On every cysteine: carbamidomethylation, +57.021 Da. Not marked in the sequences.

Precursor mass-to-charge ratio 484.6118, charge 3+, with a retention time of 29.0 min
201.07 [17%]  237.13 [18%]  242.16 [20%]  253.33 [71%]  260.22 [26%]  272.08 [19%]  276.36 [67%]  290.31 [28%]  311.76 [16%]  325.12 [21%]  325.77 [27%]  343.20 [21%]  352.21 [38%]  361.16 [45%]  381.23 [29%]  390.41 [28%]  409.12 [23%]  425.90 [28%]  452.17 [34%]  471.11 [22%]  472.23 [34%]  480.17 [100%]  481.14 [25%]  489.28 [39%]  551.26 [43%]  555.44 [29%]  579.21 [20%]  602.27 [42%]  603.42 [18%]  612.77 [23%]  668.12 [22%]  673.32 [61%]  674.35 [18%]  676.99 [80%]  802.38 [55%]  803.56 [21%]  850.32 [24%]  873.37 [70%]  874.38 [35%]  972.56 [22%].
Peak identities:
y2	260.22
y3	361.16
y4	489.28
y5	602.27
y6	673.32
y7	802.38
y8	873.37
y9	972.56
y10++	555.44
y11++	612.77
y11+++	409.12
y12++	676.99
b4	480.17
b5	579.21
b5++	290.31
b6++	325.77
b7++	390.41
b8	850.32
b8++	425.90
y2-H2O	242.16
y4-NH3	472.23
b3-H2O	325.12
b7-H2O++	381.23
a5	551.26
b3 or y3-H2O	343.20
b4 M+1	481.14
y5 M+1	603.42
y6 M+1	674.35
y7 M+1	803.56
y8 M+1	874.38
ID: VKDHVAEALQTLK (confident, 99%)
Modified residues: none | Chemical formula: C64H110N18O20 | Calculated monoisotopic mass: 1450.8144 Da | Cleavages seen: 11 of 12 | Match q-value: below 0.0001 | From protein: Peroxiredoxin Bcp (ygaF, Q796Y8) | Protein positions: 140-152 | Taxon: Bacillus subtilis | Neutral mass: 1450.814 Da

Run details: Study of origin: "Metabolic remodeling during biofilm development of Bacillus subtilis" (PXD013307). Biological source: Bacillus subtilis subsp. subtilis NCIB 3610 = ATCC 6051 = DSM 10. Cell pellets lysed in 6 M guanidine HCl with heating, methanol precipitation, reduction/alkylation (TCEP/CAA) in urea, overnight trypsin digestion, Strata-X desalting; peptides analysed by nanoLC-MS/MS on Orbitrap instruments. Experimental condition: strain: NCIB 3610; material: pellicle biofilm cells; time: 32 h. Proteins were subjected to digestion with trypsin. The experiment used HCD for fragmentation. Fragment tolerance: 0.5 m/z.